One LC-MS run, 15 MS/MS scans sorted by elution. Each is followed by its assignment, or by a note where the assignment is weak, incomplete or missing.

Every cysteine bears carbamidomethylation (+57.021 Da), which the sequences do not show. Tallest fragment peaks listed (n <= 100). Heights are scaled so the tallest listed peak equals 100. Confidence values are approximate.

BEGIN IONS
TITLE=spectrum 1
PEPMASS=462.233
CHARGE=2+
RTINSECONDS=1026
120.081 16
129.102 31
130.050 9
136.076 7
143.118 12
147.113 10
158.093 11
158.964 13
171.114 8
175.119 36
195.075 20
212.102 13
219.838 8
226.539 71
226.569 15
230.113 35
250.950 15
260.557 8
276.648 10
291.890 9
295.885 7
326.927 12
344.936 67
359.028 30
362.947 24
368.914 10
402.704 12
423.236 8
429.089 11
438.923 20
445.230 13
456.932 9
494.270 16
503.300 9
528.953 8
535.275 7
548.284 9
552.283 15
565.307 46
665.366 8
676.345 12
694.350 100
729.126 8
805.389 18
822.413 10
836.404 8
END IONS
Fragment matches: y1 +R = 175.12, y3 +TF = 423.24, y4 +A = 494.27, y5 +A = 565.31, y6 +E = 694.35, y7 +Q = 822.41, b2 +TQ = 230.11, y1-NH3 = 158.09, y5-NH3 = 548.28, y6-H2O = 676.35, y7-NH3 = 805.39, y7-H2O++ = 402.70, b2-H2O = 212.10, imm. F = 120.08
Assignment: TQEAATFR (99%)

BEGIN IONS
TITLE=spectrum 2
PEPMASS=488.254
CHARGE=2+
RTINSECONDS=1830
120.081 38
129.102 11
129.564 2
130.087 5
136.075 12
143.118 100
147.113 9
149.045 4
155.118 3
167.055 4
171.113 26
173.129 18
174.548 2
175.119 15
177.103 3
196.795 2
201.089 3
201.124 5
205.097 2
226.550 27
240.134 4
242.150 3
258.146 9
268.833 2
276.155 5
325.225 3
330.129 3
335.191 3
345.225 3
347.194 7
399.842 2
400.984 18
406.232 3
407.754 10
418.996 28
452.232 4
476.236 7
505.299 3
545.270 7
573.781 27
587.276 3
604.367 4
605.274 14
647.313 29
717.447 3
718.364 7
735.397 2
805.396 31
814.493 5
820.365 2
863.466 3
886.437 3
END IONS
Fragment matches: y1 +K = 147.11, y2 +E = 276.16, y3 +A = 347.19, y4 +E = 476.24, y5 +E = 605.27, y6 +L = 718.36, y7 +S = 805.40, b2 +GL = 171.11, b3 +S = 258.15, y1-H2O = 129.10, y1-NH3 = 130.09, b3-H2O = 240.13, a2 = 143.12, int. LS-CO = 173.13, int. EA = 201.09, int. LS = 201.12, int. EEA = 330.13
Assignment: GLSLEEAEK (99%)
Further peaks fit a co-eluting peptide: LGAMVVATSK/2 at m/z 488.78, with b3 = 242.15, y3 = 335.19, y4 = 406.23, y5 = 505.30, y6 = 604.37, y9 = 863.47

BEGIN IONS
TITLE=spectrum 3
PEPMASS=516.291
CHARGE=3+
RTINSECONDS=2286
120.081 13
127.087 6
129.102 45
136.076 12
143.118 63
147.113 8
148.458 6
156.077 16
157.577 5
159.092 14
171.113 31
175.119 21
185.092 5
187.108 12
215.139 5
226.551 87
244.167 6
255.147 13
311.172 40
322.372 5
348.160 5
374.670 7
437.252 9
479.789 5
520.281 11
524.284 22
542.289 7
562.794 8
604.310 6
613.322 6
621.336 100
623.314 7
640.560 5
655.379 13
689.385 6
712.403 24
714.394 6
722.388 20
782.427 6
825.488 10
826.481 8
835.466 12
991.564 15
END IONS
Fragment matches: y1 +R = 175.12, y3 +YV = 437.25, y4 +S = 524.28, y5 +P = 621.34, y5++ = 311.17, y6 +T = 722.39, y7 +I = 835.47, y9 +GV = 991.56, b2 +GL = 171.11, b7 = 613.32, b8 +V = 712.40, b9 +I = 825.49, y5-NH3 = 604.31, a2 = 143.12, int. PS = 185.09, int. IT = 215.14, imm. Y = 136.08
Assignment: GLAGEKGVITPSYVR (99%)

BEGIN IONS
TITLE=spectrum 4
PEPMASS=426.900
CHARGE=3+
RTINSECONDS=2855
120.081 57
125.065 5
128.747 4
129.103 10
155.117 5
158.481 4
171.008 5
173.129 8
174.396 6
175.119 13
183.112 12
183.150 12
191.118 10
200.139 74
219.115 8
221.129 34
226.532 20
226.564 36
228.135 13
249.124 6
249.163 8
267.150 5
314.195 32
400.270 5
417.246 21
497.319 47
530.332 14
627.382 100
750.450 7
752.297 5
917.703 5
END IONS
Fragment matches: y3 +PRK = 400.27, y4 +P = 497.32, y4++ = 249.16, b2 +TF = 249.12, y1-H2O = 129.10, a2 = 221.13, imm. F = 120.08
Assignment: TFFASLDPPRK (90%)

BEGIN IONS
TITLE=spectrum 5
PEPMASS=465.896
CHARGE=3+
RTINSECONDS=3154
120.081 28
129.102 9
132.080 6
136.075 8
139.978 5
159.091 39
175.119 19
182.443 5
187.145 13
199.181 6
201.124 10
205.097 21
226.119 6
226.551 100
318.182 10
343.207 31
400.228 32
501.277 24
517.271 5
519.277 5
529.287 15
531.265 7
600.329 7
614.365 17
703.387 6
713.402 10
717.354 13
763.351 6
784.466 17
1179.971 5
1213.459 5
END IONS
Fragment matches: y1 +R = 175.12, y3 +PA = 343.21, y4 +W = 529.29, y5 +A = 600.33, y6 +L = 713.40, b2-H2O = 226.12, imm. Y = 136.08, imm. W = 159.09
Assignment: DKM[Oxidation]YELAWPAR (99%)
Further peaks fit a co-eluting peptide: FGLLTPGAR/2 at m/z 466.27, with b2 = 205.10, b3 = 318.18, y4 = 400.23, y5 = 501.28, y6 = 614.37, y8 = 784.47

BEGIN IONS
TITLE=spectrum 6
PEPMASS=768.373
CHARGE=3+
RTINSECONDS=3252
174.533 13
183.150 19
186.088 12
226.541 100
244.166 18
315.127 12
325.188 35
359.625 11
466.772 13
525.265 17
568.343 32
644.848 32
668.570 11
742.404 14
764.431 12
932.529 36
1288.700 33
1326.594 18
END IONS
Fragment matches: y9 = 932.53, y9++ = 466.77, y13 = 1288.70, y13++ = 644.85, b3 +[Acetyl]-SAN = 315.13, y15-NH3++ = 742.40
Assignment: [Acetyl]-SANEEDDLVPSATPGYKPTAAK (60%)

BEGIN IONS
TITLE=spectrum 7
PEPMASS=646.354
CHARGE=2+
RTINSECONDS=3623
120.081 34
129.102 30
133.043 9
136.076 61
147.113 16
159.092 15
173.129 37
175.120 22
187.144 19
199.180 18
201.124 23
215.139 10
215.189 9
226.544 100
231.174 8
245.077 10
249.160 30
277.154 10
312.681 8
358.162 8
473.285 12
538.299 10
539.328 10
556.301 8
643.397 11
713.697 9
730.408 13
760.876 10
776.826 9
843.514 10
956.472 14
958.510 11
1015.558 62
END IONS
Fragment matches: y1 +R = 175.12, y6 = 643.40, y7 +S = 730.41, y8 +L = 843.51, y10 +GD = 1015.56, b2 +YL = 277.15, y11-NH3++ = 556.30, a2 = 249.16, imm. Y = 136.08
Assignment: YLGDLSGGQIIR (90%)

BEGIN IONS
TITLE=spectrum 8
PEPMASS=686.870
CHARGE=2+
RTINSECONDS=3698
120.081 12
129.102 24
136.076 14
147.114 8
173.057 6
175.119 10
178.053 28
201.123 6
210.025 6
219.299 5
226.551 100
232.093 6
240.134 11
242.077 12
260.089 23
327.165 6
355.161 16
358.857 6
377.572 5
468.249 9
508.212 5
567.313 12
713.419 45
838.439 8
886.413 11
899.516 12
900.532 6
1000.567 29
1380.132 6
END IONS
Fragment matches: y1 +K = 147.11, y7 = 713.42, y9 +SV = 899.52, y10 +T = 1000.57, b2 +DG = 173.06, b3 +S = 260.09, y1-H2O = 129.10, b3-H2O = 242.08, b4-H2O = 355.16, a3 = 232.09, int. PAA = 240.13, int. PAADL = 468.25, int. PAADLV = 567.31
Assignment: DGSITSVPAADLVK (90%)

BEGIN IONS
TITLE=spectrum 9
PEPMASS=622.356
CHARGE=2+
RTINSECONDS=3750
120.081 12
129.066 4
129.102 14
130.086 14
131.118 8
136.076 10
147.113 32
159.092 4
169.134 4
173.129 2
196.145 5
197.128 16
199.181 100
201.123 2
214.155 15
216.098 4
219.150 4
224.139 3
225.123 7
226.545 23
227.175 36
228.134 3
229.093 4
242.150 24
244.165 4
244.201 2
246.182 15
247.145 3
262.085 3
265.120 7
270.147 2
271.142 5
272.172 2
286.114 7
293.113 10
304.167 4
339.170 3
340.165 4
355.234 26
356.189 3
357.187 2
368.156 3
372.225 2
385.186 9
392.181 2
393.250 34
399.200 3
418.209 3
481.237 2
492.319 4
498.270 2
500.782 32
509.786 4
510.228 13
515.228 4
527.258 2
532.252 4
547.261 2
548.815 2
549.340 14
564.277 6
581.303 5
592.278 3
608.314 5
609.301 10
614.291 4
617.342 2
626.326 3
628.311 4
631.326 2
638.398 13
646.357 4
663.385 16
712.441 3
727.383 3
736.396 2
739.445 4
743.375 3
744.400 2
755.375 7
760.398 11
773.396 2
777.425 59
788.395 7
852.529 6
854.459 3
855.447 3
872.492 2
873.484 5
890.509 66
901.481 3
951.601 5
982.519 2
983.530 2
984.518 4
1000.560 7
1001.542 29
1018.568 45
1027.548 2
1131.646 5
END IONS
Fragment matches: y2 +PR = 272.17, y6 = 638.40, y7 +T = 739.45, y8 +L = 852.53, y9 +V = 951.60, b2 +YE = 293.11, b3 +V = 392.18, a2 = 265.12, imm. Y = 136.08
Assignment: YEVLTPGVIPR (90%)
Further peaks fit a co-eluting peptide: LLQINNGVFVK/2 at m/z 622.87, with y1 = 147.11, b2 = 227.18, y2 = 246.18, b3 = 355.23, y3 = 393.25, y4 = 492.32, y5 = 549.34, y6 = 663.39, y7 = 777.43, y8 = 890.51, y9 = 1018.57, y10 = 1131.65

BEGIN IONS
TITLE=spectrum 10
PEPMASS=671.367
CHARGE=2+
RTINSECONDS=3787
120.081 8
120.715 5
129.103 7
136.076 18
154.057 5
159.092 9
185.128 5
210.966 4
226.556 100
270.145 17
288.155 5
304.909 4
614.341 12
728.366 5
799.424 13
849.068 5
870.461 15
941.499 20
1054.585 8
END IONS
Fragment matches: y7 = 799.42, y8 +A = 870.46, y9 +A = 941.50, y10 +L = 1054.59, b3 +TSV = 288.16, b3-H2O = 270.15, imm. W = 159.09
Assignment: TSVLAAANPVWGR (90%)

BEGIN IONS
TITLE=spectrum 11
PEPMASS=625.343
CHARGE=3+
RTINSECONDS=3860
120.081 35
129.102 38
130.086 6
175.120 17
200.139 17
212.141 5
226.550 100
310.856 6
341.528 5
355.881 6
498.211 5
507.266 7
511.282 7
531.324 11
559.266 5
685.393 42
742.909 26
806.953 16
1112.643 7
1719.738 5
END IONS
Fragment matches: y1 +R = 175.12, y5 = 531.32, y10 = 1112.64, y12++ +TR = 685.39, y13++ +D = 742.91, y14++ +K = 806.95, b10++ = 559.27, imm. F = 120.08
Assignment: GGFKDTRPEELLSGVLR (65%) or GGFKDTRPEEILSGVLR (20%)

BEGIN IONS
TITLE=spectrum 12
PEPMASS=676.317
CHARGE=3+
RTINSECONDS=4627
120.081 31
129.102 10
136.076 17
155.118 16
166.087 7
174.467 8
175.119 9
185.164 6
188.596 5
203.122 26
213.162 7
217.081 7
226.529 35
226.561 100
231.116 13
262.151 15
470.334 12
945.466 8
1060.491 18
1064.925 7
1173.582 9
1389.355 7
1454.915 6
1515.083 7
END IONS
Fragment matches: y1 +R = 175.12, y2 +S = 262.15, y8 = 945.47, y9 +D = 1060.49, y10 +L = 1173.58, b2 +VM = 231.12, a2 = 203.12, imm. F = 120.08, imm. Y = 136.08
Assignment: VMMYSEILDFHQVGDSR (90%)

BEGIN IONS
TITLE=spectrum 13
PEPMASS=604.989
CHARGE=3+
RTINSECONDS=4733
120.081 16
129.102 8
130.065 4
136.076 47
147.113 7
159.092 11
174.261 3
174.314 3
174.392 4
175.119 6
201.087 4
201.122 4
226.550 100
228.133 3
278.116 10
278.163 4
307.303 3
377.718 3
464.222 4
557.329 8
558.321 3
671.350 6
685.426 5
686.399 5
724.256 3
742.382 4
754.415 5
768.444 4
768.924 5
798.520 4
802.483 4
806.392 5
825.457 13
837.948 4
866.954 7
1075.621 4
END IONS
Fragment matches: y1 +K = 147.11, y5 = 557.33, y6 +K = 685.43, y7 +L = 798.52, y9 +NY = 1075.62, b3 +GGY = 278.12, y1-H2O = 129.10, imm. F = 120.08, imm. Y = 136.08
Assignment: GGYFEALNYLKPIAEK (90%)

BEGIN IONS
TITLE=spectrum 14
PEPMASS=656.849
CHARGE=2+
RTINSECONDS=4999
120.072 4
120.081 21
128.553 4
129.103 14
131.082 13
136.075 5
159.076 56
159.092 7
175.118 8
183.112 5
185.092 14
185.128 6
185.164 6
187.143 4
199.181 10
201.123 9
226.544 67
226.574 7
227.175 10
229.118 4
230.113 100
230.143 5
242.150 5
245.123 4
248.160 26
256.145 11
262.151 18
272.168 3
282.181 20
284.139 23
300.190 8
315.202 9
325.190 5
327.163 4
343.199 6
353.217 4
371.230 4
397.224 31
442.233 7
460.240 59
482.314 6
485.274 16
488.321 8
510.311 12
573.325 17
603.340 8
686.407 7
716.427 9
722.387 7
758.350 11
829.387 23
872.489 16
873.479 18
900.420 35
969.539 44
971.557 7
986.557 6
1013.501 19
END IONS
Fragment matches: y1 +R = 175.12, y2 +S = 262.15, y6 = 758.35, y7 +A = 829.39, y8 +A = 900.42, y9 +L = 1013.50, b2 +LS = 201.12, b3 +V = 300.19, y2-NH3 = 245.12, b2-H2O = 183.11, b3-H2O = 282.18, int. SVLA = 371.23, imm. F = 120.08
Assignment: LSVLAASFFDSR (99%)
Further peaks fit a co-eluting peptide: TGALPWLLPDTK/2 at m/z 656.37, with b2 = 159.08, b3 = 230.11, y2 = 248.16, b4 = 343.20, y4 = 460.24, y5 = 573.33, y6 = 686.41, y7 = 872.49, y8 = 969.54

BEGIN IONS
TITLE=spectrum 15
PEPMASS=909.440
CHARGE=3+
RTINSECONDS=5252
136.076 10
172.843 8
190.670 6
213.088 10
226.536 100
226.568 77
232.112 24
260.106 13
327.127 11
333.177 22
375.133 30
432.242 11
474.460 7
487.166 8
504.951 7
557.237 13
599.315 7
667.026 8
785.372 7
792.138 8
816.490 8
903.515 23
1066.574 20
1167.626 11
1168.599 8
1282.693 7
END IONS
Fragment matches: y3 +GEK = 333.18, y4 +V = 432.24, y8 = 816.49, y9 +S = 903.52, y10 +Y = 1066.57, y11 +T = 1167.63, b2 +CV = 260.11, b3 +D = 375.13, b5-H2O = 557.24, a2 = 232.11, int. PDN = 327.13, imm. Y = 136.08
Assignment: CVDLSICPDNLGTNTYSSALLVGEK (90%)

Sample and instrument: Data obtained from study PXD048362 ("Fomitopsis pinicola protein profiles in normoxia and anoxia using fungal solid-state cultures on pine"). The specimen is from Fomitopsis pinicola. For digestion, trypsin was used. MS instrument: Orbitrap Exploris 480.